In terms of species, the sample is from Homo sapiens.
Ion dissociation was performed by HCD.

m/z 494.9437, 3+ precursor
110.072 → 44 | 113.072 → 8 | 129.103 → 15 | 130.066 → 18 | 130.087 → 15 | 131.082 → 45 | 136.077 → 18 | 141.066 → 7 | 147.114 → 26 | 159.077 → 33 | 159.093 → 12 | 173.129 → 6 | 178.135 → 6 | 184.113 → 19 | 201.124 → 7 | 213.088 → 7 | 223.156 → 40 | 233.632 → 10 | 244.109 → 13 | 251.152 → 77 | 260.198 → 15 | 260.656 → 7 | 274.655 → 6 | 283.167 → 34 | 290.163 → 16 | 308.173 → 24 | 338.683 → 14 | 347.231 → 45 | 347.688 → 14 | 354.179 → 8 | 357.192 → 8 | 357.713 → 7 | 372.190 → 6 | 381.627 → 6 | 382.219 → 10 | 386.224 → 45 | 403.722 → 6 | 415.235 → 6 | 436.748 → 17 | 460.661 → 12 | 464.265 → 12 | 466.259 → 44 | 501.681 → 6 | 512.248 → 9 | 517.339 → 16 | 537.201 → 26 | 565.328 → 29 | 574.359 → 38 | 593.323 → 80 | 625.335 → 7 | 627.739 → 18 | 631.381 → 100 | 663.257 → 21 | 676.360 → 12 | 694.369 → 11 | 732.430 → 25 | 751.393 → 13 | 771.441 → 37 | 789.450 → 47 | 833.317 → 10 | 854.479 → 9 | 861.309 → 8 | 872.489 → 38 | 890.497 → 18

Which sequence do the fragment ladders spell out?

Neutral precursor mass: 1481.809 Da, from m/z 494.9437 at charge 3+.

y series, read from the C-terminus, beginning at water plus a proton (19.018):
y1 147.114: +128.096 = K
y2 260.198: +113.084 = L/I
y3 347.231: +87.033 = S
y5 517.339: +170.108 = possibly A + V, or G + L/I (order not shown)
y6 574.359: +57.020 = G
y7 631.381: +57.022 = G
y8 732.430: +101.049 = T
y9 789.450: +57.020 = G
y10 890.497: +101.047 = T
Going from the last y ion to the whole peptide (MH+): 592.32 = a gap (residues unknown)

b series, N-terminal end first, starting from the mass of a proton (1.007):
b2 251.152: +250.145 = possibly H + L/I (order not shown)
b3 308.173: +57.021 = G
b5 593.323: +285.150 = possibly E + R, or V + W (order not shown)
b6 694.369: +101.046 = T
b7 751.393: +57.024 = G

So far the sequence reads (250.145 Da)G(285.150 Da)TGTGG(170.108 Da)SLK, with masses in place of the unread parts. Mass does not tell L from I, so L stands for either.

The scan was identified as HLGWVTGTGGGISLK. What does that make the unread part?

250.145: HL, 250.143 by calculation
285.150: WV, 285.148 by calculation
170.108: GI, 170.106 by calculation
Peptide mass: 1481.799 Da (calculated).

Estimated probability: 0.99
Fragment assignments:
imm(H)	110.072
y1-H2O	129.103
y1-NH3	130.087
int. TG-CO	131.082
int. TG-H2O	141.066
y1	147.114
int. TG	159.077
imm(W)	159.093
int. VT-CO	173.129
int. VT	201.124
a2	223.156
int. GW	244.109
b2	251.152
y2	260.198
b3-H2O	290.163
b3	308.173
b6-H2O^2+	338.683
y3	347.231
b6^2+	347.688
int. LGW	357.192
y8-H2O^2+	357.713
y9-H2O^2+	386.224
y10-H2O^2+	436.748
y5	517.339
a5	565.328
y6	574.359
b5	593.323
y7	631.381
b6-H2O	676.360
b6	694.369
y8	732.430
b7	751.393
y9-H2O	771.441
y9	789.450
y10-H2O	872.489
y10	890.497